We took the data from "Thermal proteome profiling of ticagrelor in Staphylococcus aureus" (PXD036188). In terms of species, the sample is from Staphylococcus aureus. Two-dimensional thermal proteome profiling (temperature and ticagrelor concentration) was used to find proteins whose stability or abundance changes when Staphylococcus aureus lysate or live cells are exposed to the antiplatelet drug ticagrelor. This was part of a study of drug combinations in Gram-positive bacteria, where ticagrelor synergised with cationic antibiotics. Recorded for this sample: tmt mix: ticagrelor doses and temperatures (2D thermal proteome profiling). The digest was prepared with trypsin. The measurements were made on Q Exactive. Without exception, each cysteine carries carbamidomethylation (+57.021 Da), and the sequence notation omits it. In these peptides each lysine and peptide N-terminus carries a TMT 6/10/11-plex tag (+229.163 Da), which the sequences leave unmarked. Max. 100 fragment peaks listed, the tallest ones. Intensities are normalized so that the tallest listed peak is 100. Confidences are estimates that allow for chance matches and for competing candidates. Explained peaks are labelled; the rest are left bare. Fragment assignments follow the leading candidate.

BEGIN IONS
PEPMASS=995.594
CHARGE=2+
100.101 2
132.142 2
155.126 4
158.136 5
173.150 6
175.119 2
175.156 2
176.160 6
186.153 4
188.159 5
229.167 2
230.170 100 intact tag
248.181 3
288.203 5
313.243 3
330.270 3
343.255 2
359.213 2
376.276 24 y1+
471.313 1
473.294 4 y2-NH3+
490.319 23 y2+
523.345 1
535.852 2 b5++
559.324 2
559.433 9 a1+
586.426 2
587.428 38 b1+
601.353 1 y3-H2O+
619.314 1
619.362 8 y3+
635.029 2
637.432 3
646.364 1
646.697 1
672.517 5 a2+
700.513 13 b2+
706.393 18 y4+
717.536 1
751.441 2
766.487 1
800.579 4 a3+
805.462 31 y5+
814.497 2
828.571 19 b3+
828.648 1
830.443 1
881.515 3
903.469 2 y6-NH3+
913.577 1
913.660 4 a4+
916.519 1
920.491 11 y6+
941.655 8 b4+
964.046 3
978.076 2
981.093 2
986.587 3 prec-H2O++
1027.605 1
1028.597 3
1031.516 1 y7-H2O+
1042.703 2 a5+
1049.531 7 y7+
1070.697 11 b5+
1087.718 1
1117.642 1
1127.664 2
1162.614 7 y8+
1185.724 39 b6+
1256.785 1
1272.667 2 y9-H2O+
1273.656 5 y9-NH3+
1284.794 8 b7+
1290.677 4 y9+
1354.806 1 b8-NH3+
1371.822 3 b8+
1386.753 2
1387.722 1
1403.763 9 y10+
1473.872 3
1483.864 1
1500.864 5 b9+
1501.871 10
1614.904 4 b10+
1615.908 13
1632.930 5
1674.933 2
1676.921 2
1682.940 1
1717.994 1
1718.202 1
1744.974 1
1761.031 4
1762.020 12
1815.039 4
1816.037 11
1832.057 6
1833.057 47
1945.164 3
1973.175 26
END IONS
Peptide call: KLQLEDVSENK (near certain, 99%)
Mods: only the fixed ones; Backbone bonds with an ion: 10 of 10; Neutral mass: 1989.173 Da